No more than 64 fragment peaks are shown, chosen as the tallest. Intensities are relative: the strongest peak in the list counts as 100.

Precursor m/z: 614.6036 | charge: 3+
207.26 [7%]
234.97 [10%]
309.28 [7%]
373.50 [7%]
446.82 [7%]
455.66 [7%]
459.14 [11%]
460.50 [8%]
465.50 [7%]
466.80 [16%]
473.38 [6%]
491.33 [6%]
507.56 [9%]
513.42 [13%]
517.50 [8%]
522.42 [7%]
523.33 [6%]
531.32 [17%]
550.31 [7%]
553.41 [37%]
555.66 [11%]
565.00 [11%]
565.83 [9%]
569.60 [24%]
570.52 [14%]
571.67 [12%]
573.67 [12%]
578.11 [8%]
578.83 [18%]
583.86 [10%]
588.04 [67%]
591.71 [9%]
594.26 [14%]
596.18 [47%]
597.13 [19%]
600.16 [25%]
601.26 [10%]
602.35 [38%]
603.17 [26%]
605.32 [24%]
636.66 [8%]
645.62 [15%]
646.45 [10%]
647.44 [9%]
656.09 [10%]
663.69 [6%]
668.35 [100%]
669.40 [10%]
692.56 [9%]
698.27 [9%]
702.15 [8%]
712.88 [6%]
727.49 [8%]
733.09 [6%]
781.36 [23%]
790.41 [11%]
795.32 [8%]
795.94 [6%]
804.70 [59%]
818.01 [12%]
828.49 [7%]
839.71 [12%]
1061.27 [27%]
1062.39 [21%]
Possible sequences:
1. SFSHPNFDEIDYDQK 99%
Calculated mass: 1840.7904 Da; Explained intensity: 46%; Cleavages seen: 7 of 14; Measured neutral mass: 1840.789 Da; Order not fixed by the main ion series: S1-F2, S3-H4, P5-F7, Y12-K15
Fragment assignments: 207.26 (a2) | 234.97 (b2) | 446.82 (y7-H2O++) | 455.66 (y7++) | 459.14 (b4) | 466.80 (b8++) | 513.42 (y8++) | 522.42 (b9-H2O++) | 531.32 (b9++) | 553.41 (y4) | 588.04 (b10++) | 645.62 (b11++) | 668.35 (y5) | 669.40 (y5 13C) | 692.56 (y11++) | 781.36 (y6) | 804.70 (y13++) | 1061.27 (b9) | 1062.39 (b9 13C)

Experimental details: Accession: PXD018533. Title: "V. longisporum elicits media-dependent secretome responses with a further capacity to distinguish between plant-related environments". The sample comes from Verticillium longisporum. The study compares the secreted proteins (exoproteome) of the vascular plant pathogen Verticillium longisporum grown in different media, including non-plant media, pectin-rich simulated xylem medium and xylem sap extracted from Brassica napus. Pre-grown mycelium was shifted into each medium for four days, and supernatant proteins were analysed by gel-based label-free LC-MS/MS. Supernatant proteins precipitated with TCA/acetone, separated by 12% SDS-PAGE, lanes cut into ten slices, in-gel trypsin digestion; C18 PepMap nano-LC with LTQ Velos Pro MS/MS; Proteome Discoverer Sequest/Mascot search, spectral counting. Sample details: strain: Vl43; material: culture supernatant (exoproteome); medium: simulated xylem medium; time: 4 days in test medium after 4 days pre-culture. Enzyme: trypsin. Spectra from LTQ Orbitrap Velos, fragmentation method CID. Fragment tolerance: 0.5 m/z.